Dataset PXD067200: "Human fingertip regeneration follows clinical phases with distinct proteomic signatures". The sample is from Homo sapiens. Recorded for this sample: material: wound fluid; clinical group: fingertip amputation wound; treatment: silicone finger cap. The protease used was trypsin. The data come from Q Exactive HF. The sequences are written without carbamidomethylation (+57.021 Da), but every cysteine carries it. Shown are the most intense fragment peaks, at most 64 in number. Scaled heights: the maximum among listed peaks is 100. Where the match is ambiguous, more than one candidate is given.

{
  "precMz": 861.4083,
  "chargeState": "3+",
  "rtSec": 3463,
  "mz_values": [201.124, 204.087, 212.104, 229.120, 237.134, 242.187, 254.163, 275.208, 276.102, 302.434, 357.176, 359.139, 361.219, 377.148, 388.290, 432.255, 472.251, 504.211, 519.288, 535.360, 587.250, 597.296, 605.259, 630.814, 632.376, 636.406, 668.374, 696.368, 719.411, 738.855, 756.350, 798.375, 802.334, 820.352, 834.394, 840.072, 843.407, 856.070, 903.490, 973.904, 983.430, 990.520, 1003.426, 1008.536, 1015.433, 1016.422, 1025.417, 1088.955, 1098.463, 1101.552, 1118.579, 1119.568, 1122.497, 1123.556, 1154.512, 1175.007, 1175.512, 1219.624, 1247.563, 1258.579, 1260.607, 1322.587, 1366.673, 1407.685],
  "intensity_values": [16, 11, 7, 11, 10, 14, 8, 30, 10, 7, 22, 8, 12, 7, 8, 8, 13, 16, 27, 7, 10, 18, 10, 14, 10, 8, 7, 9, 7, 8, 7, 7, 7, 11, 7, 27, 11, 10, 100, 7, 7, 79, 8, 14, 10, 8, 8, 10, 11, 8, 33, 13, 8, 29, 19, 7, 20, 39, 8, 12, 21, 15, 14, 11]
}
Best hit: RPEVDVM[Oxidation]CTAFHDNEETFLKK
Probability correct: 99%
Mods: oxidation on M7; Chemical formula: C111H172N30O37S2; Calculated mass: 2581.1941 Da; Mass error: +3.5 ppm; Explained intensity: 43%; Bond coverage: 13 of 20; Protein: Albumin (ALB, P02768); Organism: Homo sapiens; Neutral mass: 2581.203 Da; Order not shown by the fragments: R1-P2, E3-D5, T9-A10, N14-E16
Annotated peaks: y8-H2O 990.52 | y2 275.21 | y9 1123.56 | parent-CH4SO+++ 840.07 | y10 1260.61 | b10 1175.51 | b19++ 1154.51 | b5 597.30 | b11 1322.59 | y10++ 630.81 | y8 1008.54 | b11-CH4SO 1258.58 | b7 843.41 | y11 1407.69 | b18-H2O++ 1088.96 | b17-H2O++ 1015.43 | b2-NH3 237.13 | b6 696.37 | b8 1003.43 | y3 388.29 | y5 636.41 | b2 254.16 | y4 535.36 | a6 668.37 | b16++ 973.90